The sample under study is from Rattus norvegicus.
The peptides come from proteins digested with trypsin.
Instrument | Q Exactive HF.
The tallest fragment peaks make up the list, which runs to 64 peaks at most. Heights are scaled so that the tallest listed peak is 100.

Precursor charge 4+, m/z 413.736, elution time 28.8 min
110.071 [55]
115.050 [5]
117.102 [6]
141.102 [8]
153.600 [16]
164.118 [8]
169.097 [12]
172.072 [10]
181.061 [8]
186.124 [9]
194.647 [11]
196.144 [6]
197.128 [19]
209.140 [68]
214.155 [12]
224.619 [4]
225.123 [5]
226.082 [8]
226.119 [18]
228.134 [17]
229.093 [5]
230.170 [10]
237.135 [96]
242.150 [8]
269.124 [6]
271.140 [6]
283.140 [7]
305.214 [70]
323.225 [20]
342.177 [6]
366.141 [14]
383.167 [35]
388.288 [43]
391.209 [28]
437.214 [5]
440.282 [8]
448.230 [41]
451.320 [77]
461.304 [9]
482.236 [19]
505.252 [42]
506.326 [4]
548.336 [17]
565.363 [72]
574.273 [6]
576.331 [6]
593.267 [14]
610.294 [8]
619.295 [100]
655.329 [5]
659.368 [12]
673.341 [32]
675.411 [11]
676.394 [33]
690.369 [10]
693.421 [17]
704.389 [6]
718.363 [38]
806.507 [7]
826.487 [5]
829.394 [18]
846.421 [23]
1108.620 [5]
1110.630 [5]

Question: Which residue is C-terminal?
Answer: K = lysine.

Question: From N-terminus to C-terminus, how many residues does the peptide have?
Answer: Peptide length = 13 residues.

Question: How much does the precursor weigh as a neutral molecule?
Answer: 1650.915 Da, where the mass equals 4 times (m/z − 1.00728).

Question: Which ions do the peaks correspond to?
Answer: 451.320 is y1+ +K(+304.21), 565.363 is y2+ +N, 693.421 is y3+ +Q, 806.507 is y4+ +I, 237.135 is b2+ +HV, 391.209 is b4+ +PG, 448.230 is b5+ +G, 224.619 is b5++, 505.252 is b6+ +G, 619.295 is b7+ +N, 718.363 is b8+ +V, 846.421 is b9+ +Q, 548.336 is y2-NH3+, 675.411 is y3-H2O+, 676.394 is y3-NH3+, 829.394 is b9-NH3+, 209.140 is a2+, 690.369 is a8+, 115.050 is internal-GG, 172.072 is internal-GN, 197.128 is internal-VP, 214.155 is internal-QI-CO, 228.134 is internal-VQ, 229.093 is internal-GGN, 242.150 is internal-QI, 269.124 is internal-PGGG, 271.140 is internal-GNV, 342.177 is internal-NVQ, 383.167 is internal-PGGGN, 482.236 is internal-PGGGNV, 110.071 is immonium H, 305.214 is cleaved tag

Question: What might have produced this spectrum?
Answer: HVPGGGNVQIQNK(+304.21)
Assignment confidence: very strong
Close rivals: nothing close

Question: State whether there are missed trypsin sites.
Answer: Missed cleavages: none.